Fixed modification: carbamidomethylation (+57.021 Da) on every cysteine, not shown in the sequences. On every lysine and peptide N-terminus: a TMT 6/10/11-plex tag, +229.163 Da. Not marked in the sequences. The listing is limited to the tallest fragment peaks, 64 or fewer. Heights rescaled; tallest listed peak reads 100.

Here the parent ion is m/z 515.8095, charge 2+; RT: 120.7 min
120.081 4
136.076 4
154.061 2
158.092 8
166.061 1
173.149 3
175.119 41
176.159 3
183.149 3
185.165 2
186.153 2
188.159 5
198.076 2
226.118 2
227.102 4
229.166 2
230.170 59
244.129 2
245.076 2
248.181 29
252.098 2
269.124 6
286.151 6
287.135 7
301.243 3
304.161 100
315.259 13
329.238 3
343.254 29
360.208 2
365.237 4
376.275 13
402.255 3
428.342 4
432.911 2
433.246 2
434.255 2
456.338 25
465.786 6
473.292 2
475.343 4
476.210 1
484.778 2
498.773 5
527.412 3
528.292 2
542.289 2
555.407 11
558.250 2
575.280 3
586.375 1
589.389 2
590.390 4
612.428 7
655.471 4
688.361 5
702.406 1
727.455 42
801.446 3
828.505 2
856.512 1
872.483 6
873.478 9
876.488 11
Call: LLVGDER
Match probability: 99%
Mass error: +2.2 ppm
Intensity explained: 67%
Bond coverage: 6 of 6
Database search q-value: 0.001
Organism: Homo sapiens
Observed mass: 1029.604 Da
Order not shown by the fragments: none
Peak identities: 175.119 (y1), 304.161 (y2), 476.210 (y4), 575.280 (y5), 688.361 (y6), 343.254 (b1), 456.338 (b2), 555.407 (b3), 612.428 (b4), 727.455 (b5), 158.092 (y1-17), 286.151 (y2-18), 287.135 (y2-17), 558.250 (y5-17), 315.259 (a1), 428.342 (a2), 527.412 (a3), 245.076 (internal-DE), 230.170 (tag ion)

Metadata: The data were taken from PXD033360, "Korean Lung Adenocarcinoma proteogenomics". Organism of origin: Homo sapiens. Sample details: material: lung tissue; clinical group: never-smoker lung adenocarcinoma without EGFR or ALK alteration; extract: tryptic peptides, high-pH reversed-phase fraction, global proteome; fraction: 20. Digested with trypsin. Instrument: Q Exactive (fragmentation by HCD).